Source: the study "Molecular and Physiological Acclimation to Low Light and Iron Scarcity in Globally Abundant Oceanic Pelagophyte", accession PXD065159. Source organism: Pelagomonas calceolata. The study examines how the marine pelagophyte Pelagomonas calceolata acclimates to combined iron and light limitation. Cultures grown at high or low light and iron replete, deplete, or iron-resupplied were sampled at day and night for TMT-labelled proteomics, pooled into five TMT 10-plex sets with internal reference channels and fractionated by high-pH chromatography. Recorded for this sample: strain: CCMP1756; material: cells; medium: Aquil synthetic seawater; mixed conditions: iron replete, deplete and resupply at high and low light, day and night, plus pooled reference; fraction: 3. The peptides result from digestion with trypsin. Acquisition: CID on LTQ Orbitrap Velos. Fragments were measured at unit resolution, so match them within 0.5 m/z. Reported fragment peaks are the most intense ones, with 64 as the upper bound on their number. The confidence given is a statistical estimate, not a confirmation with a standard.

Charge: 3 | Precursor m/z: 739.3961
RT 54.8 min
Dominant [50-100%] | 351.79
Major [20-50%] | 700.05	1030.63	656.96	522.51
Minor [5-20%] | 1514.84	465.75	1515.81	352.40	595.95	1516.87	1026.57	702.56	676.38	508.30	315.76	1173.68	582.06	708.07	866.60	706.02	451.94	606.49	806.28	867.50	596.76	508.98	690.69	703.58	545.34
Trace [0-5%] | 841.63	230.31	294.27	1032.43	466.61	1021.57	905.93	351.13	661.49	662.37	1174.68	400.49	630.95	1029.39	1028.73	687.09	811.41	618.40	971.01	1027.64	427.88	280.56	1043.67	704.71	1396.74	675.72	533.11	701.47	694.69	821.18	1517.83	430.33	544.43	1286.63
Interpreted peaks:
606.49  y3
866.60  y5
1026.57  y6
1173.68  y7
1286.63  y8
1514.84  y10
702.56  b2
351.79  b2++
400.49  b3++
465.75  b4++
1043.67  b5
522.51  b5++
595.95  b6++
656.96  b10+++
700.05  b11+++
703.58  b2 13C
1027.64  y6 13C
1174.68  y7 13C
1515.81  y10 13C
Peptide matches:
#1 [TMT6plex]-K[TMT6plex]DPMIFC[Carbamidomethyl]EMK[TMT6plex]ET: very high, 99%
Modified residues: a TMT 6/10/11-plex tag on the N-terminus, a TMT 6/10/11-plex tag on K1, carbamidomethylation on C7 and a TMT 6/10/11-plex tag on K10
Calculated mass: 2215.1660 Da
Explained intensity: 57%
Backbone bonds with an ion: 9 of 11
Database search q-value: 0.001
Measured neutral mass: 2215.166 Da
Residues the ladder does not order: K1-D2, E8-M9